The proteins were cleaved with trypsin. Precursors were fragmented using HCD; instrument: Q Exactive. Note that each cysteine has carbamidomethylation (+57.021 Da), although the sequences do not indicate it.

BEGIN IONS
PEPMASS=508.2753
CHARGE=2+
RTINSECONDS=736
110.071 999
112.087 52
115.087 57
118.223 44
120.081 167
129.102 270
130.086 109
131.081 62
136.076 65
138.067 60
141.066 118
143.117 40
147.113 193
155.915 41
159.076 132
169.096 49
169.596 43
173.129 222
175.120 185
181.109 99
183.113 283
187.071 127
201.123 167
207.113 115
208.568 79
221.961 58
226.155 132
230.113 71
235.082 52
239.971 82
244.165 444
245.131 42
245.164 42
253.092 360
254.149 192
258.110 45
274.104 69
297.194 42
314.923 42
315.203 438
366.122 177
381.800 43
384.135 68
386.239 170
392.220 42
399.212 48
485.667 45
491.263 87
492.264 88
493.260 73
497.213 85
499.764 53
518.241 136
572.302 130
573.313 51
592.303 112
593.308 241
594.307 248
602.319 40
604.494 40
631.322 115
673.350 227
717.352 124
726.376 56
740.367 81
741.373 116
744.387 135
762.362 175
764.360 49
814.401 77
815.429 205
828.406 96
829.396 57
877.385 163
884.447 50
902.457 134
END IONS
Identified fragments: y(1)-18 at 129.102; y(1)-17 at 130.086; y(1) at 147.113; a(2) at 173.129; b(2)-18 at 183.113; b(2) at 201.123; internal SAA at 230.113; a(3) at 244.165; b(3)-18 at 254.149; internal GEA at 258.110; y(3)-18 at 297.194; y(3) at 315.203; y(4) at 386.239; y(9)-18^2 at 399.212; parent-17^2 at 499.764; y(6) at 572.302; y(7) at 673.350; y(8)-18 at 726.376; y(8) at 744.387; y(9) at 815.429; y(10)-18 at 884.447; y(10) at 902.457
Top candidate: LSAATGEAPAK
Reliability: 0.99
Calculated monoisotopic mass: 1014.5346 Da
Share of listed intensity explained: 38%
Stretches of unproven order: G6-E7, P9-A10